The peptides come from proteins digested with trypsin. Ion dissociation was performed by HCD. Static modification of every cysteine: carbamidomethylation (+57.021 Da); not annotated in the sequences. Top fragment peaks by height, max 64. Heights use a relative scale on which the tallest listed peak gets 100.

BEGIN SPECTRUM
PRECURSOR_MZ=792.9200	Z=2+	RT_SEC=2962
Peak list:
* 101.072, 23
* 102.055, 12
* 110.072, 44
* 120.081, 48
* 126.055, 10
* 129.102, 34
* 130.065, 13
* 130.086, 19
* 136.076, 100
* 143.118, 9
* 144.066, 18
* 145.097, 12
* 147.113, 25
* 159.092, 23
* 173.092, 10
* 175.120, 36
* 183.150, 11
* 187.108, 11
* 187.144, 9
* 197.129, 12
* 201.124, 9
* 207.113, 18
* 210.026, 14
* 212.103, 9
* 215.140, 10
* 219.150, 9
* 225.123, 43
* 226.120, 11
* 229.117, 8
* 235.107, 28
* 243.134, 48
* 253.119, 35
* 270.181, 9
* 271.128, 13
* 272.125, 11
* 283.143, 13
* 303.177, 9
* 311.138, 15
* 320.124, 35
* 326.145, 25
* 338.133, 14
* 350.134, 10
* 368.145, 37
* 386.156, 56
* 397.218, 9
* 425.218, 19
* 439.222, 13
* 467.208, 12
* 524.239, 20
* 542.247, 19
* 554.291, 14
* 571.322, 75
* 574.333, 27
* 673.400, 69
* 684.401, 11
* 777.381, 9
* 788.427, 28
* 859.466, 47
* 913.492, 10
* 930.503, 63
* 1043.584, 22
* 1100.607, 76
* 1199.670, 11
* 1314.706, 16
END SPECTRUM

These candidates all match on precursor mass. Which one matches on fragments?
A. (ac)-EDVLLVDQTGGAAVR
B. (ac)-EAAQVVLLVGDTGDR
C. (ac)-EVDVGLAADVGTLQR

C ((ac)-EVDVGLAADVGTLQR). Matched b and y ions stand at 3 for A, 1 for B and 14 for C.

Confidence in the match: fairly high
Annotation:
101.072  immonium Q
102.055  immonium E
144.066  a1
175.120  y1
187.144  int(TL-CO)
197.129  int(TL-H2O)
215.140  int(TL)
243.134  a2
253.119  b2-H2O
270.181  int(VGL)
271.128  b2
272.125  int(DVG)
303.177  y2
368.145  b3-H2O
386.156  b3
467.208  b4-H2O
524.239  b5-H2O
542.247  b5
574.333  y5
673.400  y6
788.427  y7
859.466  y8
930.503  y9
1043.584  y10
1100.607  y11
1199.670  y12
1314.706  y13